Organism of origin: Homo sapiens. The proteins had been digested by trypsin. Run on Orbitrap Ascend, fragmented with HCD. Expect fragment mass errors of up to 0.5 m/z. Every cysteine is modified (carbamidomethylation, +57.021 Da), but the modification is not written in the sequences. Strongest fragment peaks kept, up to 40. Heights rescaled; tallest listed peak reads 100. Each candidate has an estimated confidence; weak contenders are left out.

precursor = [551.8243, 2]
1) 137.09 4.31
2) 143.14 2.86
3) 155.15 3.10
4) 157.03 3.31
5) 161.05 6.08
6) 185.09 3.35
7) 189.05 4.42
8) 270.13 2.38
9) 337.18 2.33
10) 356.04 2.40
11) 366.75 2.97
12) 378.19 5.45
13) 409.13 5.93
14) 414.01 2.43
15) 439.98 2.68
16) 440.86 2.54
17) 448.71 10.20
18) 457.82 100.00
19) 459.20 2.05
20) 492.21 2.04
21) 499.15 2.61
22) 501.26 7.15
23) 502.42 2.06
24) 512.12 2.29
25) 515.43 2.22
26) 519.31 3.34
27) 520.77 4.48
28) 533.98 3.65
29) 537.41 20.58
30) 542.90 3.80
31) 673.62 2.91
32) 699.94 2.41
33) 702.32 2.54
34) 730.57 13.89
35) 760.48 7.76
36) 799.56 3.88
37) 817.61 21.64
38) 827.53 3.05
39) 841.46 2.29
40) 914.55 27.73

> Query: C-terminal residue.
Lysine (K).

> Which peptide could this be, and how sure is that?
TSPSGK(+8.01)PATLK(+8.01) (confident, 99%)

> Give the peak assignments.
| m/z | ion |
|---|---|
| 155.15 | y1 |
| 537.41 | y5 |
| 673.62 | y6 |
| 730.57 | y7 |
| 817.61 | y8 |
| 914.55 | y9 |
| 457.82 | y9(2+) |
| 189.05 | b2 |
| 137.09 | y1-18 |
| 519.31 | y5-18 |
| 799.56 | y8-18 |
| 448.71 | y9-18(2+) |
| 161.05 | a2 |
| 542.90 | precursor-18(2+) |

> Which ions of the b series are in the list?
b2.